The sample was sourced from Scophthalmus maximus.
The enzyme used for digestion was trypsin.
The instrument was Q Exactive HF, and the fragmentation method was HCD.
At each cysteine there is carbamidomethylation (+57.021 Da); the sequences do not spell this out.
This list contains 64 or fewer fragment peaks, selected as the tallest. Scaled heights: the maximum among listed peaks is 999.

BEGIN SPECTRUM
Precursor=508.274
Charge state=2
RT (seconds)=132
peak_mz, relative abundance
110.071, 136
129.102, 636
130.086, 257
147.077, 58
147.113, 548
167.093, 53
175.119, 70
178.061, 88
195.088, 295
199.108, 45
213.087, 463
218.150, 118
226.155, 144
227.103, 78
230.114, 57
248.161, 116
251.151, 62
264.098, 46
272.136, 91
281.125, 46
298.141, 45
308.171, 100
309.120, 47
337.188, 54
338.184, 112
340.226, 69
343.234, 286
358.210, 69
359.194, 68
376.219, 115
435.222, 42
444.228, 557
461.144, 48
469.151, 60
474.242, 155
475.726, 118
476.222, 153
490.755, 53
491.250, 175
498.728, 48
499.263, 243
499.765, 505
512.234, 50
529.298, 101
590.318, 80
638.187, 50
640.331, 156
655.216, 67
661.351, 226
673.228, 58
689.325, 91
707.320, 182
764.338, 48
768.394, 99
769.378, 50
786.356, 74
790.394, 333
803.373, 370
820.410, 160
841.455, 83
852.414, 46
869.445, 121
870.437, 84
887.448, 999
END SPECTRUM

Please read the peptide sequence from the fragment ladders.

Precursor m/z 508.274 at 2+ works out to 1014.533 Da neutral mass.

y ladder (C-terminus first), start = water + proton (19.018):
y1 147.113: +128.095 = K
y2 248.161: +101.048 = T
y3 376.219: +128.058 = Q
y4 491.250: +115.031 = D
y5 590.318: +99.068 = V
y6 661.351: +71.033 = A
y7 790.394: +129.043 = E
y8 887.448: +97.054 = P
Remainder from the last y ion to MH+: 128.09 = K

b ions: N-terminus first, starting mass one proton (1.007):
b2 226.155: +225.148 = perhaps K + P (order unknown)
b? 640.331: +414.176 = a gap (residues unknown)
b? 768.394: +128.063 = Q
b? 869.445: +101.051 = T
Remaining mass between the last b ion and MH+ - H2O: 128.09 = K

The peptide matched here is KPEAVDQTK; its mass is calculated as 1014.535 Da.

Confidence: 0.99
Assignments: [(887.448, "y8+"), (129.102, "y1-H2O+"), (444.228, "y8++"), (147.113, "y1+"), (499.765, "precursor-NH3++"), (790.394, "y7+"), (130.086, "y1-NH3+"), (661.351, "y6+"), (491.250, "y4+"), (640.331, "b6+"), (226.155, "b2+"), (869.445, "b8+"), (248.161, "y2+"), (376.219, "y3+"), (768.394, "b7+"), (590.318, "y5+"), (227.103, "internal-PE"), (358.210, "y3-H2O+"), (359.194, "y3-NH3+"), (230.114, "internal-QT"), (337.188, "b3-H2O+"), (512.234, "internal-PEAVD"), (852.414, "b8-NH3+"), (199.108, "internal-PE-CO"), (298.141, "internal-PEA"), (435.222, "b8++")]